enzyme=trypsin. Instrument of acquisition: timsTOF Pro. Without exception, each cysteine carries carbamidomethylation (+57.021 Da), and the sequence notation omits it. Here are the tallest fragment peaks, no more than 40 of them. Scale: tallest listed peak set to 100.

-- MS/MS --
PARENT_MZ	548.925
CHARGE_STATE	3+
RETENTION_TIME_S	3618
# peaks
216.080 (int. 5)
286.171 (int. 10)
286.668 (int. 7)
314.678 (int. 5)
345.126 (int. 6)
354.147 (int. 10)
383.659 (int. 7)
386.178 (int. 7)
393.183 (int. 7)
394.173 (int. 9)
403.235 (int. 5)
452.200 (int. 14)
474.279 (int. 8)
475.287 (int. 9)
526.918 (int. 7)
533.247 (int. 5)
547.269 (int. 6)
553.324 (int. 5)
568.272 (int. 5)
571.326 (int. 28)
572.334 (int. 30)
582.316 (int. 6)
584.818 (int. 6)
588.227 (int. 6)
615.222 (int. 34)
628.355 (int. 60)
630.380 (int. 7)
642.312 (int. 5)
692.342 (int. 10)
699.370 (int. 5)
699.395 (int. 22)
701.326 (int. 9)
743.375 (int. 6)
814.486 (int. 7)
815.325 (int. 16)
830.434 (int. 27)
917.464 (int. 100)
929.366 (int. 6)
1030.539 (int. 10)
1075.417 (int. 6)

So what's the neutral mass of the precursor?
From (m/z − 1.00728) × 3 we get 1643.753 Da.

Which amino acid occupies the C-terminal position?
The residue is arginine (R).

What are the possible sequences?
CTTDHISMAGPWLR, 0.99

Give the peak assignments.
917.46 y8, 628.36 y5, 615.22 b5, 571.33 y4, 830.43 y7, 699.40 y6, 815.33 b7, 692.34 y12++, 286.17 y4++, 1030.54 y9, 474.28 y3, 345.13 b3-H2O, 553.32 y4-H2O, 314.68 y5++

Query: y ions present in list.
y3, y4, y5, y6, y7, y8, y9 and y12.

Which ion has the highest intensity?
The ion y8 gives the peak at m/z 917.464; it corresponds to the last 8 residues (SMAGPWLR), charge 1+.

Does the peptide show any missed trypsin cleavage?
None were missed.